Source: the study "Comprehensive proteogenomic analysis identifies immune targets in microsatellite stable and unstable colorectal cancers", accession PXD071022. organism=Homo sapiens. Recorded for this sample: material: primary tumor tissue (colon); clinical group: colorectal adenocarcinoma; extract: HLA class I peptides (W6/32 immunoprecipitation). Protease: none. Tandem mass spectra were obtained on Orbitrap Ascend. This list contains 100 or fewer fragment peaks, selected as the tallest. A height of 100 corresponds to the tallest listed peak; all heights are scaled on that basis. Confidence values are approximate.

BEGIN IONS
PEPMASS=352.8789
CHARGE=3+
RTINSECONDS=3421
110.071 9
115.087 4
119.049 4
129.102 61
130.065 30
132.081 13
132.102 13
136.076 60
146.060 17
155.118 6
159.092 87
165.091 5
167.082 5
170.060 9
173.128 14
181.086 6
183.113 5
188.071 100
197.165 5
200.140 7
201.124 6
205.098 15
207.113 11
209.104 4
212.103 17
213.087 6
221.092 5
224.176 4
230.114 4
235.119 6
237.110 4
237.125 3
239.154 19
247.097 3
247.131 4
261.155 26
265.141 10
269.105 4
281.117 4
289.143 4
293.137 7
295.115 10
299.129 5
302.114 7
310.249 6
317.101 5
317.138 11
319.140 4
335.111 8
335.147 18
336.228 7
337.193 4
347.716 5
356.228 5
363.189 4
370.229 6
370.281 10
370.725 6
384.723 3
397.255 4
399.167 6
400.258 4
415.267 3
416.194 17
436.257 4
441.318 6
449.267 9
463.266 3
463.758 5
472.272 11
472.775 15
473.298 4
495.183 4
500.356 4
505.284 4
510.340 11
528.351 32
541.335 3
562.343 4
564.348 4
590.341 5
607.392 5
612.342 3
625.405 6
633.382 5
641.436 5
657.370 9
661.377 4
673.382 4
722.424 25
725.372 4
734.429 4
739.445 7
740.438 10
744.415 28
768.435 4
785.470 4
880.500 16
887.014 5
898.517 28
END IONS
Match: LSAKKLPNW, 99%
Molecular formula: C50H81N13O12
Explained intensity: 25%
Source protein: Krueppel-like factor 10 (KLF10, Q13118)
Taxon: Homo sapiens
Order not shown by the fragments: none
Annotated peaks:
159.092 imm(W)
173.128 a(2)
183.113 b(2)-H2O
201.124 b(2)
205.098 y(1)
302.114 y(2)-NH3
319.140 y(2)
370.281 int. KKL
384.723 y(6)-NH3++
399.167 y(3)-NH3
400.258 b(4)
415.267 int. SAKK
416.194 y(3)
441.318 int. AKKL
463.266 y(8)-H2O++
463.758 y(8)-NH3++
472.272 y(8)++
500.356 a(5)
510.340 b(5)-H2O
528.351 b(5)
641.436 b(6)
657.370 y(5)
768.435 y(6)-NH3
785.470 y(6)